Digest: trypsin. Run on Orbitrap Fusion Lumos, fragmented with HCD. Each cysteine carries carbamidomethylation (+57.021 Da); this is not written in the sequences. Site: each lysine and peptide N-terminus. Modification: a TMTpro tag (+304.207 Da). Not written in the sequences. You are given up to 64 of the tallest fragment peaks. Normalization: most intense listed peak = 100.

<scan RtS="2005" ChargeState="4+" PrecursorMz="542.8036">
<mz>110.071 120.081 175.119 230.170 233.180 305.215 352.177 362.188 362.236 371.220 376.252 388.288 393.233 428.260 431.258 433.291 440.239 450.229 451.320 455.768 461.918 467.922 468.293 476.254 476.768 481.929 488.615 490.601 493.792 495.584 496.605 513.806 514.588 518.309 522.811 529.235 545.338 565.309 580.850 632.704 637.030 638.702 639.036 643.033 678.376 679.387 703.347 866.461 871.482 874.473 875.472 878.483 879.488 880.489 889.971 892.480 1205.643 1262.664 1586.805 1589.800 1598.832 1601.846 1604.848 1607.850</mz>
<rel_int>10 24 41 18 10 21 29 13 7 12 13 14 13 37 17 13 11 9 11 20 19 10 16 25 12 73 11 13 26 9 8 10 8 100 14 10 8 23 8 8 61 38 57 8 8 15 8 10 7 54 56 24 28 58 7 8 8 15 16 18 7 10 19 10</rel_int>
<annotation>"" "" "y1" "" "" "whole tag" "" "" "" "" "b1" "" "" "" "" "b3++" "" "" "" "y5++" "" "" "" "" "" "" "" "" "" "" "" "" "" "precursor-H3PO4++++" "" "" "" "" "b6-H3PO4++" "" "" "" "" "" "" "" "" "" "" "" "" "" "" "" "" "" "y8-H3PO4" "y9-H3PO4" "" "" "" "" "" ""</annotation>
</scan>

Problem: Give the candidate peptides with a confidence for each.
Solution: AKGPS(+79.97)ESSKER
Estimated confidence: 95%

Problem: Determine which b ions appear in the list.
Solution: b1 and b3.

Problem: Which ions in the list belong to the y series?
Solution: y1 and y5.

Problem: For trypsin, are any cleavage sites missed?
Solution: The number of missed sites is 2: after K2 and K9.

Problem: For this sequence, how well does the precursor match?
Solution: Computed m/z 542.8028, giving +1.5 ppm error.